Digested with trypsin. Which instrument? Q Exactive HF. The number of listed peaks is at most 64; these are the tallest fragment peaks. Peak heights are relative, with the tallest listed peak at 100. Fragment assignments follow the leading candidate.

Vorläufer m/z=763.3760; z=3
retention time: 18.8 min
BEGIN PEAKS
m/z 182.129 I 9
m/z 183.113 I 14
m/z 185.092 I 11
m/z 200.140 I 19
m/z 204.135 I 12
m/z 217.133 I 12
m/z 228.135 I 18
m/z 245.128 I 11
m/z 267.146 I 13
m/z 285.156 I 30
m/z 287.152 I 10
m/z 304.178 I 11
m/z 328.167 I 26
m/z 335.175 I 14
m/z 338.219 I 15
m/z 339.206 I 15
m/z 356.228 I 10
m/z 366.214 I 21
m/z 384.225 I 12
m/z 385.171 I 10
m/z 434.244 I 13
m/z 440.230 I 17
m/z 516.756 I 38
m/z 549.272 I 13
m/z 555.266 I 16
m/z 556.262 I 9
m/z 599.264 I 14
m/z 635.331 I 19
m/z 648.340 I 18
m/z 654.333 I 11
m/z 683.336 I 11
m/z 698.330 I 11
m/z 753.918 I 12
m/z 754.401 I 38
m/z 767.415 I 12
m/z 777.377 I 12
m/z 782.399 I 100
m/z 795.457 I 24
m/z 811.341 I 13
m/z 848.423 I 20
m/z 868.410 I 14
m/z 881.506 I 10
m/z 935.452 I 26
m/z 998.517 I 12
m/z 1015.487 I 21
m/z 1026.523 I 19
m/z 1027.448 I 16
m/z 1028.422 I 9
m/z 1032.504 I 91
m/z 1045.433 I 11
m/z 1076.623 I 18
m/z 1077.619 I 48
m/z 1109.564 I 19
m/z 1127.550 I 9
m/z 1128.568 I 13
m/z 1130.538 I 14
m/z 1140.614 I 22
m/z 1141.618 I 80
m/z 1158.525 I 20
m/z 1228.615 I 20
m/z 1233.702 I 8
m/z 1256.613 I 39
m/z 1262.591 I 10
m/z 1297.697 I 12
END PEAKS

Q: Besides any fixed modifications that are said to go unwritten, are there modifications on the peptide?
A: No, none to report.

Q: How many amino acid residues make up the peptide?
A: Number of residues: 20.

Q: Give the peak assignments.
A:
- 204.135: y2
- 335.175: y3
- 434.244: y4
- 549.272: y5
- 648.340: y6
- 777.377: y7
- 848.423: y8
- 935.452: y9
- 1032.504: y10
- 516.756: y10^2
- 1262.591: y12
- 304.178: b2
- 635.331: b5
- 782.399: b6
- 440.230: b7^2
- 1026.523: b8
- 1256.613: b10
- 1015.487: y10-NH3
- 287.152: b2-NH3
- 1109.564: b9-H2O
- 754.401: a6
- 1228.615: a10
- 185.092: internal-PS
- 217.133: internal-FP-CO
- 245.128: internal-FP
- 385.171: internal-EPSA
- 599.264: internal-PSAEVD

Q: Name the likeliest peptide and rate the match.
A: FRPSFFPFTEPSAEVDVMGK
Estimated confidence: 99%
Alternatives: -
Likely co-fragmented peptide: QVGVPYIIVFM(+15.99)NK, charge 2, m/z 762.42; its peaks: b2 228.135, b3 285.156, b4 384.225, y5 654.333, y6 767.415, y9 1140.614